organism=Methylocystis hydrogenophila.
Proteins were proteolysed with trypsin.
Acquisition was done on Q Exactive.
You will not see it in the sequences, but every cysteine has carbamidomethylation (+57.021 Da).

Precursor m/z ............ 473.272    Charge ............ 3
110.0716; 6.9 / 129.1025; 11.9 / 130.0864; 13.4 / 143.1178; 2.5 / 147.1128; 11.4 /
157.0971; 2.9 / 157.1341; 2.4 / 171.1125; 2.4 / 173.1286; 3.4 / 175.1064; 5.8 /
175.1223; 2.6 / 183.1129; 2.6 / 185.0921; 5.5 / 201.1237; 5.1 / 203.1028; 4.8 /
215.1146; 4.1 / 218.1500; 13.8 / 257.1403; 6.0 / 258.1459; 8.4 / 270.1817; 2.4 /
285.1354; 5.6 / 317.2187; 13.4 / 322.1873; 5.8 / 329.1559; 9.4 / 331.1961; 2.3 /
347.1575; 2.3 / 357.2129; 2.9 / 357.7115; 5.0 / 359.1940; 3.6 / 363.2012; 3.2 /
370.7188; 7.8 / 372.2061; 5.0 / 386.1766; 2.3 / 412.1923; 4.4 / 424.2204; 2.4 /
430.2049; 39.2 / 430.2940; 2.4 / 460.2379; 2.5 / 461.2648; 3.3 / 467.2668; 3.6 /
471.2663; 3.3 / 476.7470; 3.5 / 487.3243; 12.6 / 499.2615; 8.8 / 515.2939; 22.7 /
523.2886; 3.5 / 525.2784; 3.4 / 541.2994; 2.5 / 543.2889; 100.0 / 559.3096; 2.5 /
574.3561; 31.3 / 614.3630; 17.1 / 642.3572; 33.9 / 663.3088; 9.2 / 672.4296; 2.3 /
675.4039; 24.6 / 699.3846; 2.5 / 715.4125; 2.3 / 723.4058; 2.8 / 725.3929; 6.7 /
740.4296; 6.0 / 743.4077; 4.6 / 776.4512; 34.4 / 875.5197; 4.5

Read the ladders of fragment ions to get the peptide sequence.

Charge 3+ and m/z 473.272 put the neutral mass of the precursor at 1416.794 Da.

From the C-terminus, the y series, with water plus one proton (19.018) as its origin:
y1 147.1128: +128.0950 = K
y2 218.1500: +71.0372 = A
y3 317.2187: +99.0687 = V
y5 487.3243: +170.1056 = tentatively A + V, or G + L/I, order unknown
y6 574.3561: +87.0318 = S
y7 675.4039: +101.0478 = T
y8 776.4512: +101.0473 = T
y9 875.5197: +99.0685 = V
How far from the last y ion to MH+? 542.28 = residues not identified by this step

b ions: N-terminus first, starting mass one proton (1.007):
b? 329.1559: +328.1486 = residues not identified by this step
b? 430.2049: +101.0490 = T
b? 543.2889: +113.0840 = L/I
b? 642.3572: +99.0683 = V
b? 743.4077: +101.0505 = T

Partial sequence: <gap 328.1486>TLVTTS<gap 170.1056>VAK. Each L may be isoleucine.

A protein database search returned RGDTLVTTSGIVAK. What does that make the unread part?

328.1486 Da is RGD, whose residues add up to 328.150.
170.1056 Da is GI, whose residues add up to 170.106.
Whole peptide: calculated 1416.794 Da, measured 1416.794.

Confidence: 99%
Identified fragments: 147.1128 -> y1 | 218.1500 -> y2 | 317.2187 -> y3 | 487.3243 -> y5 | 574.3561 -> y6 | 675.4039 -> y7 | 776.4512 -> y8 | 875.5197 -> y9 | 329.1559 -> b3 | 430.2049 -> b4 | 543.2889 -> b5 | 642.3572 -> b6 | 743.4077 -> b7 | 372.2061 -> b7^2 | 129.1025 -> y1-18 | 130.0864 -> y1-17 | 201.1237 -> y2-17 | 412.1923 -> b4-18 | 525.2784 -> b5-18 | 725.3929 -> b7-18 | 363.2012 -> b7-18^2 | 515.2939 -> a5 | 614.3630 -> a6 | 715.4125 -> a7 | 467.2668 -> p-18^3 | 143.1178 -> int(GI-28) | 171.1125 -> int(GI) | 175.1064 -> int(TT-28) | 185.0921 -> int(TT-18) | 203.1028 -> int(TT) | 258.1459 -> int(SGI) | 270.1817 -> int(GIV) | 347.1575 -> int(TTSG) | 357.2129 -> int(SGIV) | 359.1940 -> int(TSGI)